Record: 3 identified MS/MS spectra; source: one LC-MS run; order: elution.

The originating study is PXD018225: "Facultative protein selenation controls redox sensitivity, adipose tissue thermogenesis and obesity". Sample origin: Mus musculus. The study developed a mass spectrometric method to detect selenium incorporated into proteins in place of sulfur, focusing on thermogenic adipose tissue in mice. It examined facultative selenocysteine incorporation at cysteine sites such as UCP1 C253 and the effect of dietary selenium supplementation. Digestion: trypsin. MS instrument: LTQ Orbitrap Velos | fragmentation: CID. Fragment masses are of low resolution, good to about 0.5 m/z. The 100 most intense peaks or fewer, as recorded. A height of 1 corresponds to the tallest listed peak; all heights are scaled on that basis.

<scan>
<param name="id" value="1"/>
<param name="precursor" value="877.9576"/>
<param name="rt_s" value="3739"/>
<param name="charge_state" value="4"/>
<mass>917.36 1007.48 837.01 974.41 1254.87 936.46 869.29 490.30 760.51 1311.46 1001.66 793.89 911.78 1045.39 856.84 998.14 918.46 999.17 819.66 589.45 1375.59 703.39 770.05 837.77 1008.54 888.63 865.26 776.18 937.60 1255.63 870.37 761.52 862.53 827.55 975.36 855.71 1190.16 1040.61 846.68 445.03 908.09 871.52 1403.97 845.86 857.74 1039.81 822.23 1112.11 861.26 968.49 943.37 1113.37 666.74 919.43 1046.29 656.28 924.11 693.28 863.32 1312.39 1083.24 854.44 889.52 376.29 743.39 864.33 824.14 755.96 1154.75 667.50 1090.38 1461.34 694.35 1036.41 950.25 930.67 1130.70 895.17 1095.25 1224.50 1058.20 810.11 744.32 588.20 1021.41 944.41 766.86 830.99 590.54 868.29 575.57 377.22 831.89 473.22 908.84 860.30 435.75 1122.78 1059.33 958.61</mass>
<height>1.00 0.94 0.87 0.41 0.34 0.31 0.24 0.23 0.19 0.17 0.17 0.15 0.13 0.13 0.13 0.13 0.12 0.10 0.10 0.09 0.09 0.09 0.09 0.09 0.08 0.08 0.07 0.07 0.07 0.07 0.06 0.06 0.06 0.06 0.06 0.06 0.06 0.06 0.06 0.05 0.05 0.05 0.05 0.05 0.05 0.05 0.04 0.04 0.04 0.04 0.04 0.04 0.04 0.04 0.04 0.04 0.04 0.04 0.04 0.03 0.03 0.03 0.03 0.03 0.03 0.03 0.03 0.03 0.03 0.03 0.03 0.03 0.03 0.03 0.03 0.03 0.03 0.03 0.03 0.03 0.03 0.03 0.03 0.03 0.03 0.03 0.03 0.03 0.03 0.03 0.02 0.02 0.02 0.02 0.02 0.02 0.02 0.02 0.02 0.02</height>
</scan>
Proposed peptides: {"[+229.1629]-TENSDRERDVYEELLTQAEIQGNVNK[+229.1629]": "99%"}
PTMs: a TMT 6/10/11-plex tag on the N-terminus and a TMT 6/10/11-plex tag on K26; Error: +4.7 ppm; Bond coverage: 9 of 25; Order taken from the database: T1-Q17
What each peak is: y1 (376.29); y2 (490.30); y3 (589.45); y3 13C (590.54); y4 (703.39); y5 (760.51); y5 13C (761.52); b18+++ (793.89); b19+++ (837.01); y6 (888.63); y6 13C (889.52); b21+++ (917.36); b22+++ (936.46); b23+++ (974.41); y7 (1001.66); b24+++ (1007.48); b25+++ (1045.39); y8 (1130.70); b17++ (1154.75); b18++ (1190.16); b19++ (1254.87); b20++ (1311.46); b21++ (1375.59)

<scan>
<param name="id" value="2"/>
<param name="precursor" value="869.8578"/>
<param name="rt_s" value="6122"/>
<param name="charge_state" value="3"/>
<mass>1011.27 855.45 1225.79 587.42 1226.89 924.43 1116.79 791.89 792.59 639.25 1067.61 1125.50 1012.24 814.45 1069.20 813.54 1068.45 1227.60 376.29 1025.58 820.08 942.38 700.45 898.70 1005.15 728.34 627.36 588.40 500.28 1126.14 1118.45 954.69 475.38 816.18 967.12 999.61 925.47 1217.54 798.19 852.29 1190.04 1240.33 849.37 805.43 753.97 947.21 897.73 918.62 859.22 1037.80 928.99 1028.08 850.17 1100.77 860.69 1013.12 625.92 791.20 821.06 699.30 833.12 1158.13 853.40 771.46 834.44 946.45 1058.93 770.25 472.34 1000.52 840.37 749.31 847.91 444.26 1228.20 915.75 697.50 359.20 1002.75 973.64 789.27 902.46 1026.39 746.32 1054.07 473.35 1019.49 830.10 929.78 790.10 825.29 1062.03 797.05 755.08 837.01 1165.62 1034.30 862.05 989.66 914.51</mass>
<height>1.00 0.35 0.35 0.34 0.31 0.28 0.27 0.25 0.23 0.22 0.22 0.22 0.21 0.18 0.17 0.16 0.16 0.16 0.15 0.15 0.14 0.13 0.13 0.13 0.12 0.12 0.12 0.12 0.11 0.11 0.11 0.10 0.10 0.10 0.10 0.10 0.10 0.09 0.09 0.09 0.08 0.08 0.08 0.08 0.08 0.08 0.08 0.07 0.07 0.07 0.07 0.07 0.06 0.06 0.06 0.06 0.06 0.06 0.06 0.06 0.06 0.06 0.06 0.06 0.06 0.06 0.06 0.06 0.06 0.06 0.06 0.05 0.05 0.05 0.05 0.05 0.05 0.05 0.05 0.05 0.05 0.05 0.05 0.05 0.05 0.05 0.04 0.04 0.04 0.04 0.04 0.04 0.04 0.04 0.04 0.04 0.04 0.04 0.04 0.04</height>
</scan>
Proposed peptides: {"[+229.1629]-EIDILPDRLVNTPSVQLVK[+229.1629]": "99%"}
PTMs: a TMT 6/10/11-plex tag on the N-terminus and a TMT 6/10/11-plex tag on K19; Error: +3.9 ppm; Bond coverage: 11 of 18; Order taken from the database: P6-D7, R8-V10, P13-L17
What each peak is: b1 (359.20); y1 (376.29); b2 (472.34); y2 (475.38); b3 (587.42); b10++ (697.50); b4 (700.45); y12++ (791.89); b5 (813.54); y15++ (954.69); y7 (999.61); y7 13C (1000.52); y16++ (1011.27); b7 (1025.58); b7 13C (1026.39); y8 (1100.77); b18++ (1116.79); y18++ (1125.50)

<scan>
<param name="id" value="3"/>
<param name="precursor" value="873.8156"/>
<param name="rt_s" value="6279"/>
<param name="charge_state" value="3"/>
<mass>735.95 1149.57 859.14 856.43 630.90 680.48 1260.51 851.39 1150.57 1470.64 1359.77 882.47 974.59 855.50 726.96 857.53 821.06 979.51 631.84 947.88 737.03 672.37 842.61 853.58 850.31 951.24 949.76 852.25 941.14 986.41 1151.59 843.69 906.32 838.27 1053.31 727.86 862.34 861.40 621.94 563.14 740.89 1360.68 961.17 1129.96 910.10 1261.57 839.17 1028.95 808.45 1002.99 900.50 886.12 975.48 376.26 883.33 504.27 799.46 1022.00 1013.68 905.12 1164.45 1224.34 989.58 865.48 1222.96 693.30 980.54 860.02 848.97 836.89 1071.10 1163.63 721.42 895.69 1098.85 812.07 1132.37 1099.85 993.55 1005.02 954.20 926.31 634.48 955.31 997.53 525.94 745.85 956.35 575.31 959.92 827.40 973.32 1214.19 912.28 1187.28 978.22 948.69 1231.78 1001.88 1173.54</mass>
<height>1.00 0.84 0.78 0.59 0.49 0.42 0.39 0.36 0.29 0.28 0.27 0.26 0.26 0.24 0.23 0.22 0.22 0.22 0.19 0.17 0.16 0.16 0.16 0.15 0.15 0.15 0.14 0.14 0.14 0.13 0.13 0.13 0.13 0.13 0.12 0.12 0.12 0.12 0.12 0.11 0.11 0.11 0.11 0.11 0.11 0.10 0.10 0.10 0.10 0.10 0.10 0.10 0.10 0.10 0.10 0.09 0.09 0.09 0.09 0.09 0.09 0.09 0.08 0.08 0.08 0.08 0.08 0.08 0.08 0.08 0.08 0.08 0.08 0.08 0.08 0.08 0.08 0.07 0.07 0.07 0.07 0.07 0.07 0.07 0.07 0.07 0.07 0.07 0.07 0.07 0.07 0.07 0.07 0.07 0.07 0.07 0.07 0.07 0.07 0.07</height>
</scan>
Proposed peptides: {"[+229.1629]-LELSPSPPVPLPALNGSSADSSVR": "99%"}
PTMs: a TMT 6/10/11-plex tag on the N-terminus; Error: +5.0 ppm; Bond coverage: 12 of 23; Order taken from the database: L1-S4, P5-S6, P7-V9, P10-L11, A13-L14, D20-S22, V23-R24
What each peak is: y5 (563.14); y13++ (630.90); b4 (672.37); b11++ (680.48); y7 (721.42); y15++ (735.95); y8 (808.45); b14-H2O++ (812.07); b14++ (821.06); b6 (856.43); b6 13C (857.53); y9 (865.48); y18++ (882.47); b17-H2O++ (941.14); y20++ (974.59); y10 (979.51); y10 13C (980.54); b18++ (993.55); b19++ (1028.95); b21++ or y23-H2O++ (1129.96); b9 (1149.57); b9 13C (1150.57); y12 (1163.63); b22++ (1173.54); b23-H2O++ (1214.19); y13 (1260.51); y13 13C (1261.57); b11 (1359.77); b11 13C (1360.68); y15 (1470.64)